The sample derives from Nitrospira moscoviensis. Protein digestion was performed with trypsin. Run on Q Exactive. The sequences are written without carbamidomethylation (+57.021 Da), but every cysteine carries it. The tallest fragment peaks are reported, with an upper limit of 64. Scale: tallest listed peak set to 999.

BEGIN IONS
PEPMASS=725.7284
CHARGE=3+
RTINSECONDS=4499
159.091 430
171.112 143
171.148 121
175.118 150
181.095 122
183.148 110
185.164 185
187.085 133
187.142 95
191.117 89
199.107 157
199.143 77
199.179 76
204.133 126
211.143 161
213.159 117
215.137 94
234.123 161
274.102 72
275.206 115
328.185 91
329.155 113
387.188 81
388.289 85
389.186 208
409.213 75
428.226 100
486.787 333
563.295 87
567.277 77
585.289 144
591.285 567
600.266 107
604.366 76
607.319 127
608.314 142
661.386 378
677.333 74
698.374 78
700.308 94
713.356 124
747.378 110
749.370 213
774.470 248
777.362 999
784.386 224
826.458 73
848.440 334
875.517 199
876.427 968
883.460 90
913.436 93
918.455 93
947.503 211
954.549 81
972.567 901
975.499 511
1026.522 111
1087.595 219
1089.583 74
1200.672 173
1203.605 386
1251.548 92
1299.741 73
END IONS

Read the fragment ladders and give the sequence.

Since the precursor at m/z 725.7284 has charge 3+, its neutral mass is 2174.163 Da.

Start at 19.018 (water plus a proton) and follow the y series from the C-terminus:
y2 275.206: +256.188 = perhaps K + K
y3 388.289: +113.083 = L/I
y5 604.366: +216.077 = a mass that would fit D + T, or E + S
y6 661.386: +57.020 = G
y7 774.470: +113.084 = L/I
y8 875.517: +101.047 = T
y9 972.567: +97.050 = P
y10 1087.595: +115.028 = D
y11 1200.672: +113.077 = L/I
y12 1299.741: +99.069 = V
The last y ion falls 875.43 short of MH+, which corresponds to an open gap

From a start of one proton (1.007), the b ions read from the N-terminal end:
b 329.155: +328.148 = an open gap
b 428.226: +99.071 = V
b 591.285: +163.059 = Y
b 777.362: +186.077 = W
b 876.427: +99.065 = V
b 975.499: +99.072 = V
b 1203.605: +228.106 = a mass that would fit D + L/I, or E + V, or M + P

Result: [gap 328.148]VYWVVLDPTLG[gap 216.077]L[gap 256.188], incomplete where a mass is shown. L = Leu or Ile.

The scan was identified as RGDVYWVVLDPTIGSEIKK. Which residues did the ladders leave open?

328.148 Da is RGD, whose residues add up to 328.150.
216.077 Da is SE, whose residues add up to 216.075.
256.188 Da is KK, whose residues add up to 256.190.
Its calculated mass is 2174.174 Da, and the precursor gives 2174.163.

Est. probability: 99%
What each peak is:
159.091 → immonium W
171.112 → internal IG
171.148 → internal VV-CO
181.095 → internal PT-H2O
185.164 → internal VL-CO
187.142 → internal TI-CO
199.107 → internal PT
199.143 → internal VV
213.159 → internal VL
215.137 → internal TI
274.102 → internal GSE
275.206 → y2
328.185 → internal VLD
329.155 → b3
387.188 → internal IGSE
388.289 → y3
389.186 → b6^2
428.226 → b4
486.787 → y9^2
585.289 → internal PTIGSE
591.285 → b5
604.366 → y5
661.386 → y6
749.370 → a6
774.470 → y7
777.362 → b6
848.440 → a7
875.517 → y8
876.427 → b7
947.503 → a8
954.549 → y9-H2O
972.567 → y9
975.499 → b8
1087.595 → y10
1200.672 → y11
1203.605 → b10
1299.741 → y12